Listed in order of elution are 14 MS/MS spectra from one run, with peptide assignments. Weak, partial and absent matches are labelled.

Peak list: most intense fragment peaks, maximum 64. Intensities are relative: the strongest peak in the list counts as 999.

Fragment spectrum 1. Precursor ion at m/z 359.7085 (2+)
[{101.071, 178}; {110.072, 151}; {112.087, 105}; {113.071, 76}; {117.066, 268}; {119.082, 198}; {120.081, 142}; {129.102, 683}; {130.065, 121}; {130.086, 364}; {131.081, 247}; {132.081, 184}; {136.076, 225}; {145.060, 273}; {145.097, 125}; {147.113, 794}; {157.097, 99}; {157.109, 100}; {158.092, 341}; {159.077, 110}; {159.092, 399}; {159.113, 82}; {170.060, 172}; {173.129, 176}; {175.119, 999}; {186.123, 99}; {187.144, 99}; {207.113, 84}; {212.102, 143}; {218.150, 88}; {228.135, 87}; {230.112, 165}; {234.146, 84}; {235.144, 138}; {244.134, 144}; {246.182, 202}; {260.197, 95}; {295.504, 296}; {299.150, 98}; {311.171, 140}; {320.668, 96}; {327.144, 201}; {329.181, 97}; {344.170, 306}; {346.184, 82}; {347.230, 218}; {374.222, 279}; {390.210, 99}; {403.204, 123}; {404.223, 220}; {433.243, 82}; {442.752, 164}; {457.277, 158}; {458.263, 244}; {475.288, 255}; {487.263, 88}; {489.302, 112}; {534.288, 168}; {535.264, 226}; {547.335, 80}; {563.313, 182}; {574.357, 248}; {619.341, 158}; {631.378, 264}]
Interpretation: SGVQTVK
Match confidence: high
Elemental formula: C30H55N9O11; Calculated mass: 717.4021 Da; Observed mass: 717.402 Da
Annotated peaks:
| m/z | ion |
|---|---|
| 101.071 | Q immonium |
| 117.066 | a2 |
| 129.102 | y1-H2O |
| 130.086 | y1-NH3 |
| 145.060 | b2 |
| 147.113 | y1 |
| 246.182 | y2 |
| 311.171 | internal VQT-H2O |
| 329.181 | internal VQT |
| 347.230 | y3 |
| 457.277 | y4-H2O |
| 458.263 | y4-NH3 |
| 475.288 | y4 |
| 574.357 | y5 |
| 631.378 | y6 |

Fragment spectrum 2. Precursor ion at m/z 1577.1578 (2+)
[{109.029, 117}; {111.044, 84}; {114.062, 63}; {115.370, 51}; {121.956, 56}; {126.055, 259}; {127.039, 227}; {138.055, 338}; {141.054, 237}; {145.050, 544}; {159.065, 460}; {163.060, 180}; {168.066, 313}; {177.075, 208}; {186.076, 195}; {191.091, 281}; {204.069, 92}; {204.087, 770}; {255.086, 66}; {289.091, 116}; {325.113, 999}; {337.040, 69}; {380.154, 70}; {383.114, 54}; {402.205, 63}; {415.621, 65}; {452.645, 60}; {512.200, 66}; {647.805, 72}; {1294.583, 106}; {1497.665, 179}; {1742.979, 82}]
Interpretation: unidentified
Observed mass: 3152.301 Da

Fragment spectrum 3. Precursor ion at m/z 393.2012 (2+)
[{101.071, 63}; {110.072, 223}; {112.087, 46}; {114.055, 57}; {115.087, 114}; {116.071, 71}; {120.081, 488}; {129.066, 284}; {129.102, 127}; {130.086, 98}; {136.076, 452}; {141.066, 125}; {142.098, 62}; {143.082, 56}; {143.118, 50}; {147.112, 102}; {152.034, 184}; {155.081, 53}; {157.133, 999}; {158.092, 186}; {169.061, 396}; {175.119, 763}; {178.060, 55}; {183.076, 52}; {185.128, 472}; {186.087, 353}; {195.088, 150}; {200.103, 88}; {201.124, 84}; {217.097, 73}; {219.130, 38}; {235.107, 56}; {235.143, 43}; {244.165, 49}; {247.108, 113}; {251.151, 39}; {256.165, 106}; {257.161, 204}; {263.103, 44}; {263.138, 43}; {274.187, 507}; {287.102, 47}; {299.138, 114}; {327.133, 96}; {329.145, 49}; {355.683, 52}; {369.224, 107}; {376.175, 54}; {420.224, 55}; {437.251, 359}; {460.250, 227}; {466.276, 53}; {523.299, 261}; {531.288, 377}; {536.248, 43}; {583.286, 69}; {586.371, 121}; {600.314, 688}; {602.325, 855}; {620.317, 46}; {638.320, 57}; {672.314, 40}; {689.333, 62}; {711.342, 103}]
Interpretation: FDGPPPR
Match confidence: fairly high
Elemental formula: C36H52N10O10; Calculated mass: 784.3868 Da; Observed mass: 784.388 Da
Annotated peaks:
| m/z | ion |
|---|---|
| 112.087 | R-NH3 immonium |
| 120.081 | F immonium |
| 158.092 | y1-NH3 |
| 175.119 | y1 |
| 235.107 | a2 |
| 263.103 | b2 |
| 369.224 | y3 |
| 466.276 | y4 |
| 523.299 | y5 |
| 620.317 | y6-H2O |
| 638.320 | y6 |

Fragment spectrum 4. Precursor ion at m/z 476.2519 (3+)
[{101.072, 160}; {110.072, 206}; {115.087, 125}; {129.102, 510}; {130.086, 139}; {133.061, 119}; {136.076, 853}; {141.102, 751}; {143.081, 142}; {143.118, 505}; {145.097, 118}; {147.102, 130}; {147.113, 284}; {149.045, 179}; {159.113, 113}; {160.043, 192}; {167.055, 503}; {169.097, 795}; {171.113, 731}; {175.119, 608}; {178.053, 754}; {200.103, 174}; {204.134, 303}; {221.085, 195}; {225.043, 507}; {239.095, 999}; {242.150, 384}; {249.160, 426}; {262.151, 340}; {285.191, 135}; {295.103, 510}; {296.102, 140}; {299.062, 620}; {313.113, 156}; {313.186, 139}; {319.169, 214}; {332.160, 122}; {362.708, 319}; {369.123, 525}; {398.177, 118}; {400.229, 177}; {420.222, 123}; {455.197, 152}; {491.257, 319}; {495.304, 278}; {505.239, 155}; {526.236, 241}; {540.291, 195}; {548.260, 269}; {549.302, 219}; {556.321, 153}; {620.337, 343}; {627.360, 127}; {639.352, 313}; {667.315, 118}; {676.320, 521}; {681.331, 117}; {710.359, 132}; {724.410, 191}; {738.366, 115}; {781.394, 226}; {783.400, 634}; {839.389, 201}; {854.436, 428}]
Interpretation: ARPAVPASTAADGSR
Match confidence: medium
Observed mass: 1425.734 Da
Annotated peaks:
| m/z | ion |
|---|---|
| 175.119 | y1 |
| 262.151 | y2 |
| 319.169 | y3 |
| 495.304 | b5 |
| 505.239 | y5 |

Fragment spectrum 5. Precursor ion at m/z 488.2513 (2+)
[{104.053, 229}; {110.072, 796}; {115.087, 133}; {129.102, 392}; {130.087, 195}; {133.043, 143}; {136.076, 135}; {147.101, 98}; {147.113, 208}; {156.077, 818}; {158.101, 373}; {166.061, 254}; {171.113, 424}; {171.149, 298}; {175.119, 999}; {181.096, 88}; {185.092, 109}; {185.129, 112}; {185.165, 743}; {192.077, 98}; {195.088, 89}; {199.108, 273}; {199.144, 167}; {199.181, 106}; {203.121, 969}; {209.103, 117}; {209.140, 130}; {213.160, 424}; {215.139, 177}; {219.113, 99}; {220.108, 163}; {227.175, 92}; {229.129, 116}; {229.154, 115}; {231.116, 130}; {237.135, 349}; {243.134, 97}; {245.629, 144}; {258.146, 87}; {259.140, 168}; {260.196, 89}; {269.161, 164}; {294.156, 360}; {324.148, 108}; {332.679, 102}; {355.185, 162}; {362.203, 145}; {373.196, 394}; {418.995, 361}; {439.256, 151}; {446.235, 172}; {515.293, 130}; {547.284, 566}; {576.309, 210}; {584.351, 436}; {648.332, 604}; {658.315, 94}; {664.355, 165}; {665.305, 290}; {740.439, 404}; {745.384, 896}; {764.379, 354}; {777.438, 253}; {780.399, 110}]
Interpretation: MVPTTAAER
Match confidence: fairly high
Elemental formula: C40H70N12O14S; Calculated mass: 974.4855 Da; Protein match: Uncharacterized protein (CHLRE_02g147750v5, A0A2K3E3S5); Residues: 893-901; Taxon: Chlamydomonas reinhardtii; Observed mass: 974.488 Da
Annotated peaks:
| m/z | ion |
|---|---|
| 104.053 | M immonium |
| 175.119 | y1 |
| 203.121 | a2 |
| 231.116 | b2 |
| 373.196 | y7^2 |
| 446.235 | y4 |
| 547.284 | y5 |
| 648.332 | y6 |
| 745.384 | y7 |

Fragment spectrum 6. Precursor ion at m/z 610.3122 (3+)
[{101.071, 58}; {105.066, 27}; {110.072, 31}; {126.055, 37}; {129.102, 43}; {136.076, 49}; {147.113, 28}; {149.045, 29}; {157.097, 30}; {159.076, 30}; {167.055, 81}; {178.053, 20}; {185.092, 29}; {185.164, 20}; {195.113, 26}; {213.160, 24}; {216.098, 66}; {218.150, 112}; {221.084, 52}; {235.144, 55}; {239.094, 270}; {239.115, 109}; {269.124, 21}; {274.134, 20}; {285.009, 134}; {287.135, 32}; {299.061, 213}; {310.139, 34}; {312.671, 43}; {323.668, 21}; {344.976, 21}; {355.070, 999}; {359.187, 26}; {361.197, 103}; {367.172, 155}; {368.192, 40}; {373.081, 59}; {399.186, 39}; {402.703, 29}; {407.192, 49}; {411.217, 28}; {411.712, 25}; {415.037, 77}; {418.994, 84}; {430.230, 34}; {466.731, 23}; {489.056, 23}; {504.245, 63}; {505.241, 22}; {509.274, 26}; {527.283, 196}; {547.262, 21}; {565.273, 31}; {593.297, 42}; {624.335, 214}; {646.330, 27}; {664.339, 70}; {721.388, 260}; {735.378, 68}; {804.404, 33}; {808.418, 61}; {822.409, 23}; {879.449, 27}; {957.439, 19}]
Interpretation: THQPTVASQASPPPPDAK
Match confidence: high
Elemental formula: C79H125N23O27; Calculated mass: 1827.9115 Da; Protein match: Uncharacterized protein (CHLRE_09g387912v5, A0A2K3DDV8); Residues: 513-530; Taxon: Chlamydomonas reinhardtii; Observed mass: 1827.915 Da
Annotated peaks:
| m/z | ion |
|---|---|
| 101.071 | Q immonium |
| 110.072 | H immonium |
| 129.102 | y1-H2O |
| 147.113 | y1 |
| 218.150 | y2 |
| 239.115 | b2 |
| 269.124 | internal ASQ-H2O |
| 274.134 | b5-H2O^2 |
| 287.135 | internal ASQ |
| 310.139 | internal PPD |
| 312.671 | y6^2 |
| 323.668 | b6-H2O^2 |
| 359.187 | b7-H2O^2 |
| 361.197 | y7^2 |
| 367.172 | b3 |
| 368.192 | b7^2 |
| 402.703 | b8-H2O^2 |
| 407.192 | internal PPPD |
| 411.712 | b8^2 |
| 430.230 | y4 |
| 466.731 | b9-H2O^2 |
| 504.245 | internal PPPPD |
| 509.274 | y5-H2O |
| 527.283 | y5 |
| 547.262 | b5-H2O |
| 565.273 | b5 |
| 624.335 | y6 |
| 646.330 | b6-H2O |
| 664.339 | b6 |
| 721.388 | y7 |
| 735.378 | b7 |
| 804.404 | b8-H2O |
| 808.418 | y8 |
| 822.409 | b8 |
| 879.449 | y9 |

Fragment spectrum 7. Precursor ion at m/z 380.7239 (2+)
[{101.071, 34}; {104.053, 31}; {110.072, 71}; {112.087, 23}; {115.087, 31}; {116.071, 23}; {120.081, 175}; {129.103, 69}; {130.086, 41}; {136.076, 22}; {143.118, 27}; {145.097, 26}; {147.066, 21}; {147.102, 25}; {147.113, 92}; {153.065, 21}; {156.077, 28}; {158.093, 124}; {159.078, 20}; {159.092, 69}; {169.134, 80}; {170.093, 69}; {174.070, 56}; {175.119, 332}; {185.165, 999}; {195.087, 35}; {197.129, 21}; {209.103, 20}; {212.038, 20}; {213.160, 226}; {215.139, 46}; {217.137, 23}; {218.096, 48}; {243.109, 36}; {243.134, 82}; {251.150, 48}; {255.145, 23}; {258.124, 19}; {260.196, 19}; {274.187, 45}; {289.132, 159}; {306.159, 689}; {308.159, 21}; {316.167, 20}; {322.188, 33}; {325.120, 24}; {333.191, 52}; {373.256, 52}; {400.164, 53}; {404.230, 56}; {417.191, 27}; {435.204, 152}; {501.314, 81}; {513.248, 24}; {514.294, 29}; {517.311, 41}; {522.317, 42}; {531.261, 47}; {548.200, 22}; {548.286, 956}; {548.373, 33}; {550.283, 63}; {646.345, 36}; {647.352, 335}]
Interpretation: not identified
Observed mass: 759.433 Da

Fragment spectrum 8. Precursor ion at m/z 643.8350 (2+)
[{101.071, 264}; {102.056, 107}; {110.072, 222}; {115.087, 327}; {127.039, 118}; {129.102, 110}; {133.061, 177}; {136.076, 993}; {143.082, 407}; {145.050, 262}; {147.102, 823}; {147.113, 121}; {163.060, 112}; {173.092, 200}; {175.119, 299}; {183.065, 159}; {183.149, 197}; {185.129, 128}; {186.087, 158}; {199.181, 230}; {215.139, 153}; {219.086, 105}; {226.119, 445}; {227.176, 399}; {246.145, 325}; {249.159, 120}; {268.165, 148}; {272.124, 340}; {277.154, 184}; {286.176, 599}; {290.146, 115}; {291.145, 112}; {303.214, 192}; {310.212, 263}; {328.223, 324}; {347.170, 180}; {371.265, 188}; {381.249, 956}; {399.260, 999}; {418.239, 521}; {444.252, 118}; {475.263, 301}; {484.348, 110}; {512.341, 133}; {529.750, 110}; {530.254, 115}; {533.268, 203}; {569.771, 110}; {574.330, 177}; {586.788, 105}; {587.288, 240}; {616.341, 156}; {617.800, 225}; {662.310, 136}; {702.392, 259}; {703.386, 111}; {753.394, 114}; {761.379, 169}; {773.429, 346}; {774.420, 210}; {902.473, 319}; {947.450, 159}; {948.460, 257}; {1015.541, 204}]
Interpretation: AAELEAQVAAASR
Match confidence: fairly high
Elemental formula: C53H91N17O20; Calculated mass: 1285.6626 Da; Protein match: Uncharacterized protein (CHLRE_06g275950v5, A0A2K3DNN1); Residues: 2002-2014; Taxon: Chlamydomonas reinhardtii; Observed mass: 1285.655 Da
Annotated peaks:
| m/z | ion |
|---|---|
| 101.071 | Q immonium |
| 102.056 | E immonium |
| 115.087 | a2 |
| 143.082 | b2 |
| 175.119 | y1 |
| 272.124 | b3 |
| 475.263 | y5 |
| 574.330 | y6 |
| 702.392 | y7 |
| 773.429 | y8 |
| 902.473 | y9 |
| 1015.541 | y10 |

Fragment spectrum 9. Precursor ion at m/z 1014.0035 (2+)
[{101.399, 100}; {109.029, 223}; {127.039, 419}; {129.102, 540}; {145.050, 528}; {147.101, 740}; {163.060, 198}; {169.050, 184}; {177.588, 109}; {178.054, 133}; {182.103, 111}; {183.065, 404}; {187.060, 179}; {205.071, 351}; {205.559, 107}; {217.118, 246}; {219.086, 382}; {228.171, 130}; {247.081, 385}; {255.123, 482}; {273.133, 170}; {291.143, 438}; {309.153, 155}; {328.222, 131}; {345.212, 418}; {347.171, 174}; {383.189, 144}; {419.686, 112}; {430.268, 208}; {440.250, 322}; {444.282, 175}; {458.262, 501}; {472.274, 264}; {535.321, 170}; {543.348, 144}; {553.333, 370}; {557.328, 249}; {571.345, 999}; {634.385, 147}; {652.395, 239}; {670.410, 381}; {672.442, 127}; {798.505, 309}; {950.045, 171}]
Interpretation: unidentified
Observed mass: 2025.992 Da

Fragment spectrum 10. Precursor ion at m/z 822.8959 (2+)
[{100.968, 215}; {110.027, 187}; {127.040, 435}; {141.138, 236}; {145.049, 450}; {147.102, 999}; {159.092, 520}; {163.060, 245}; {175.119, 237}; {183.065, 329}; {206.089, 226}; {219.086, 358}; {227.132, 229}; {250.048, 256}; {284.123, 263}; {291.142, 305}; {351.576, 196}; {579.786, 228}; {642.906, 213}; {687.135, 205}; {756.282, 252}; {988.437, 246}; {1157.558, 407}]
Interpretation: unidentified
Observed mass: 1643.777 Da

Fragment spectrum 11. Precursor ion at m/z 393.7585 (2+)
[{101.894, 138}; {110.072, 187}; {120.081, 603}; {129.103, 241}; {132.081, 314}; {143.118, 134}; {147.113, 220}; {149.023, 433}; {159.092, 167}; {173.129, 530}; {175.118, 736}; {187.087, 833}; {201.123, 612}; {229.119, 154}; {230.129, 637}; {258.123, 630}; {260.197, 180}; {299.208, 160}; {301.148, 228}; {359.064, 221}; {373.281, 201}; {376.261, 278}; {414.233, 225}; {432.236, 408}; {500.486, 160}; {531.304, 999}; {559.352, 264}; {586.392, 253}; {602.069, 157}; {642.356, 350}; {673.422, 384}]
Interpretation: LSAAALLK
Match confidence: fairly high
Elemental formula: C36H67N9O10; Calculated mass: 785.5011 Da; Protein match: Protein kinase domain-containing protein (CHLRE_03g206650v5, A8IX78); Residues: 606-613; Taxon: Chlamydomonas reinhardtii; Observed mass: 785.502 Da
Annotated peaks:
| m/z | ion |
|---|---|
| 129.103 | y1-H2O |
| 147.113 | y1 |
| 173.129 | a2 |
| 201.123 | b2 |
| 260.197 | y2 |
| 301.148 | internal SAAA |
| 373.281 | y3 |
| 414.233 | b5 |
| 586.392 | y6 |
| 673.422 | y7 |

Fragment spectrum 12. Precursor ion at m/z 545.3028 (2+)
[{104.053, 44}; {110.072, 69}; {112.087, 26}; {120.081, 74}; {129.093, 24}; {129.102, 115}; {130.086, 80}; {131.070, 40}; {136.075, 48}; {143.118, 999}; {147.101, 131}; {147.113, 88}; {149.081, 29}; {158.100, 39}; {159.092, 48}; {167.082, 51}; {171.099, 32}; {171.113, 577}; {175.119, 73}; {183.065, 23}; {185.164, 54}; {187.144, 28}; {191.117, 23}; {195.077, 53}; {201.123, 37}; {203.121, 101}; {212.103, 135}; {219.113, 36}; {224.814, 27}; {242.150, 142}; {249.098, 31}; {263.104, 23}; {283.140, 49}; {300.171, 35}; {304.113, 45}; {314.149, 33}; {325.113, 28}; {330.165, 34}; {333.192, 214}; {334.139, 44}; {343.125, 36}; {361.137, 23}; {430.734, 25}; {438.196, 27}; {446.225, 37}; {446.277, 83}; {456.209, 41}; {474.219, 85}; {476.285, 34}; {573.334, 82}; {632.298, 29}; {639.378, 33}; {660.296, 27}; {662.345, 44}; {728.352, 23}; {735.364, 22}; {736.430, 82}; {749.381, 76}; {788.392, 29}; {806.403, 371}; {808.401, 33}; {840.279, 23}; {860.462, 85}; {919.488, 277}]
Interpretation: no peptide assigned
Observed mass: 1088.591 Da

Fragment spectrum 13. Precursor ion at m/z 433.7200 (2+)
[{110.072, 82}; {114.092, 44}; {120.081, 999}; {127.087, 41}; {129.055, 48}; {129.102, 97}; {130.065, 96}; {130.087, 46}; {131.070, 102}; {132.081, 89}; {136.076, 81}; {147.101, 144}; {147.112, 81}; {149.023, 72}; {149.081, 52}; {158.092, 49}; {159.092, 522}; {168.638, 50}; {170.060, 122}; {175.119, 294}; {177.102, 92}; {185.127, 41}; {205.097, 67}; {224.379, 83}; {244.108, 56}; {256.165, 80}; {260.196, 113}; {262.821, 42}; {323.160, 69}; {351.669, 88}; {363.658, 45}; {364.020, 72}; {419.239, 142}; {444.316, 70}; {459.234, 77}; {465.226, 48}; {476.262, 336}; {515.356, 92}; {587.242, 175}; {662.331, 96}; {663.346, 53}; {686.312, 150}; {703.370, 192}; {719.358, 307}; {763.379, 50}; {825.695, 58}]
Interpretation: FGWGPFR
Match confidence: fairly high
Elemental formula: C44H55N11O8; Calculated mass: 865.4235 Da; Protein match: RING-type E3 ubiquitin transferase (CHLRE_11g476250v5, A0A2K3D8C4); Residues: 671-677; Taxon: Chlamydomonas reinhardtii; Observed mass: 865.425 Da
Annotated peaks:
| m/z | ion |
|---|---|
| 120.081 | F immonium |
| 158.092 | y1-NH3 |
| 159.092 | W immonium |
| 175.119 | y1 |
| 177.102 | a2 |
| 205.097 | b2 |
| 244.108 | internal GW |
| 323.160 | y5-NH3^2 |
| 351.669 | y6-NH3^2 |
| 419.239 | y3 |
| 459.234 | y4-NH3 |
| 476.262 | y4 |
| 662.331 | y5 |
| 719.358 | y6 |

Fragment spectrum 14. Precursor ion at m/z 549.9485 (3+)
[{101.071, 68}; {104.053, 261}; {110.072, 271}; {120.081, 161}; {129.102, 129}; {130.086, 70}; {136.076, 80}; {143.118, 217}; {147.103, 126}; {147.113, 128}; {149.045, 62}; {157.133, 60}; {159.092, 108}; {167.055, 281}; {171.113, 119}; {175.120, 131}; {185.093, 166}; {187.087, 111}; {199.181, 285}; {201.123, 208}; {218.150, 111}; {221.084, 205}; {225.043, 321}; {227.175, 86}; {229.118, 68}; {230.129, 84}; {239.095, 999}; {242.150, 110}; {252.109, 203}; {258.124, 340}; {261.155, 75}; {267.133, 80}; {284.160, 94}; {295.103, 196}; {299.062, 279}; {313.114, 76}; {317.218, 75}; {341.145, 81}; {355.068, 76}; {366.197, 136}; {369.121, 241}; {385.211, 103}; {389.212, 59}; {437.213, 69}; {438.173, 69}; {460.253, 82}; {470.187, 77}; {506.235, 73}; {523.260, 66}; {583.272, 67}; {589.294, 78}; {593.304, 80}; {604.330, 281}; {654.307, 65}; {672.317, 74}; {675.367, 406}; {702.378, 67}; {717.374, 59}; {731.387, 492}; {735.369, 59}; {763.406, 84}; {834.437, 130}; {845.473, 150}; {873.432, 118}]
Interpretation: ESDVGLAMGIAGTEVAK
Match confidence: fairly high
Elemental formula: C69H118N18O26S; Calculated mass: 1646.8185 Da; Observed mass: 1646.824 Da
Annotated peaks:
| m/z | ion |
|---|---|
| 104.053 | M immonium |
| 129.102 | y1-H2O |
| 130.086 | y1-NH3 |
| 147.113 | y1 |
| 201.123 | y2-NH3 |
| 218.150 | y2 |
| 242.150 | internal GLA |
| 317.218 | y3 |
| 470.187 | b5-H2O |
| 583.272 | b6-H2O |
| 604.330 | y6 |
| 654.307 | b7-H2O |
| 672.317 | b7 |
| 675.367 | y7 |
| 845.473 | y9 |
Likely also present: AGHVEVVAALLEAGANK (3+, m/z 550.31): y2 261.155, y4 389.212, y5 460.253, y6 589.294, b6 593.304, y7 702.378, b8 763.406

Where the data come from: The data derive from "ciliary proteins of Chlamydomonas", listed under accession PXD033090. Taxonomy: Chlamydomonas reinhardtii. The sample: strain: 21gr (CC-1690, mt+); genotype: wild type; material: cilia. The digestion used trypsin. Measured on Q Exactive HF (HCD).